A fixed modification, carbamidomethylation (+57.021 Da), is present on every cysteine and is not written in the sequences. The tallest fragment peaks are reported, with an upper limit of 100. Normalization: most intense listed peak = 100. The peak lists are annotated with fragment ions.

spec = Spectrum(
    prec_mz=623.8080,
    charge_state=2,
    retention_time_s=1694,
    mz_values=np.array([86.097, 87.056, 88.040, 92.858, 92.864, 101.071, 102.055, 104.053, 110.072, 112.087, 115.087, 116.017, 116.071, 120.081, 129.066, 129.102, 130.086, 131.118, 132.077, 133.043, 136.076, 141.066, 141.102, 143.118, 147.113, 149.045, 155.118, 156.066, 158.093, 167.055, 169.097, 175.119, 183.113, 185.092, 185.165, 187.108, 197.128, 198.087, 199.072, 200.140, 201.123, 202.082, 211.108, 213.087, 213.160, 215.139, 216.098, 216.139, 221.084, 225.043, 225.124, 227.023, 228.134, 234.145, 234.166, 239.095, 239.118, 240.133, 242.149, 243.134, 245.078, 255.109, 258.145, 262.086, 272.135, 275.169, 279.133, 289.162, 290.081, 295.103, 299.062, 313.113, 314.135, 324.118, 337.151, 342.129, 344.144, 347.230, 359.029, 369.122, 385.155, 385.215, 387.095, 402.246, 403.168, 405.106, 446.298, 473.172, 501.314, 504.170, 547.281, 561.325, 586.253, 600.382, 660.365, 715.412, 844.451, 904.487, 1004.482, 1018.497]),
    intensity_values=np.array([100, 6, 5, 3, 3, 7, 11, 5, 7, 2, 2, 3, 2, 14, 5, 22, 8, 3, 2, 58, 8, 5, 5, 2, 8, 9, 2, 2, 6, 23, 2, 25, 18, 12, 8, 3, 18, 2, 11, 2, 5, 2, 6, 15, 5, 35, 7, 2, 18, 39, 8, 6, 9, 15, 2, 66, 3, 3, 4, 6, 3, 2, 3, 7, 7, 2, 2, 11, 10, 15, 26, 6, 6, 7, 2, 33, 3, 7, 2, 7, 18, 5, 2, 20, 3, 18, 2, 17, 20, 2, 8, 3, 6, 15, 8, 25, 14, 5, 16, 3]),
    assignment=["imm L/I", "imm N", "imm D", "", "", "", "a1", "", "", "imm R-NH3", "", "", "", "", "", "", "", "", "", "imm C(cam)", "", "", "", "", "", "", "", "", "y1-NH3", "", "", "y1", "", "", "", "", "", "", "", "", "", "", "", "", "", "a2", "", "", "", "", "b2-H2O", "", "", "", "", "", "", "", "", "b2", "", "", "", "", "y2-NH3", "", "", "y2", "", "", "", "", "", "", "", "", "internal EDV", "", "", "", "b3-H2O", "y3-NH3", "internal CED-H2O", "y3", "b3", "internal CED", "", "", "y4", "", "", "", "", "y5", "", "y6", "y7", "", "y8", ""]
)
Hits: {"ELCEDVVLNR": "99%"}
Mods: only the fixed ones
Theoretical neutral mass: 1245.6023 Da
Share of listed intensity explained: 41%
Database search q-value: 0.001
Measured neutral mass: 1245.601 Da
Order taken from the database: E1-L2

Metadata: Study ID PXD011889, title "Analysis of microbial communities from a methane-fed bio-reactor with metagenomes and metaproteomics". Microbial communities from a methane-fed bioreactor using selenate as the electron acceptor were studied to link community members to methane oxidation and selenate reduction. Metagenomes from biological replicates served as the protein database for metaproteomic detection of expressed proteins. Urea lysis with sonication, reduction/alkylation, two-step trypsin digestion, high-pH reverse-phase fractionation pooled into four fractions; nanoLC (EASY-nLC 1000) C18 gradient, NSI, Q Exactive Plus data-dependent MS/MS (top 20). Experimental condition: organism: bioreactor microbial community (Methylocystis, Pseudoxanthomonas, Meiothermus); treatment: methane with selenate as electron acceptor. The proteins had been digested by trypsin. Acquired on Q Exactive Plus with HCD.